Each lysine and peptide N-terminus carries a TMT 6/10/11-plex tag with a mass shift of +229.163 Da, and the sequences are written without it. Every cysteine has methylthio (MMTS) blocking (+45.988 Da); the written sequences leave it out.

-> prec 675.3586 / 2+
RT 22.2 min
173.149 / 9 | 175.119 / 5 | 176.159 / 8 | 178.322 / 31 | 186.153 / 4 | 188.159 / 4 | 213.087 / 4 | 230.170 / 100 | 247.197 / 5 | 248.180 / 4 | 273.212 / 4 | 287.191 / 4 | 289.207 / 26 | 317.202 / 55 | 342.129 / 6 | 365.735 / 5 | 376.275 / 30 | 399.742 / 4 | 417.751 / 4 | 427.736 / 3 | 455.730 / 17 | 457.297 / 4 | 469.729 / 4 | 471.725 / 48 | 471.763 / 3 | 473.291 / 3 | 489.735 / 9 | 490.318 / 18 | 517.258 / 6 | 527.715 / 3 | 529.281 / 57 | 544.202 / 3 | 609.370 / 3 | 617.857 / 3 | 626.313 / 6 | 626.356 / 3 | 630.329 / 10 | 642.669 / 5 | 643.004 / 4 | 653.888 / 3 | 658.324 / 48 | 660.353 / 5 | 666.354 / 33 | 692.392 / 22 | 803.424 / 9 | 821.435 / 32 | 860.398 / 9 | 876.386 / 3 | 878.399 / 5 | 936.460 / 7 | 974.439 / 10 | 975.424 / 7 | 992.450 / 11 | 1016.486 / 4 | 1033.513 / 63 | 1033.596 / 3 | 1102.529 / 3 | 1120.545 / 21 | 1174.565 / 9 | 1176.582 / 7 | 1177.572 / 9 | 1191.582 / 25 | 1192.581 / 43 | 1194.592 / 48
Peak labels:
internal-PD 213.09
tag ion 230.17
a1 289.21
b1 317.20
internal-PDE 342.13
y1 376.28
y2-NH3 473.29
y2 490.32
y6²⁺ 517.26
b3 529.28
internal-PDEW[Oxidation] 544.20
a4 630.33
b4 658.32
p-H2O²⁺ 666.35
y3 692.39
y4-H2O 803.42
y4 821.44
b5 860.40
y5 936.46
b6 974.44
y6-NH3 1016.49
y6 1033.51
Peptide call: SPDEW[Oxidation]NK (good)
PTMs: oxidation on W5
Chemical formula: C54[13C]8H94N12[15N]2O19
Monoisotopic mass: 1348.7029 Da
Bonds covered: 6 of 6
Protein: AMP deaminase 1 (Ampd1, Q3V1D3)
Species: Mus musculus
Neutral mass: 1348.703 Da
Order not fixed by the main ion series: none

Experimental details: Source species: Mus musculus. Conditions of this sample: strain: C57BL/6J; material: quadriceps muscle; extract: TiO2 phosphopeptide enrichment (acetyl-lysine flow-through); sex: female; mixed groups: young, aged, aged + Corylin, pooled reference. Enzymatic digestion was performed using trypsin. The data come from Orbitrap Fusion Lumos.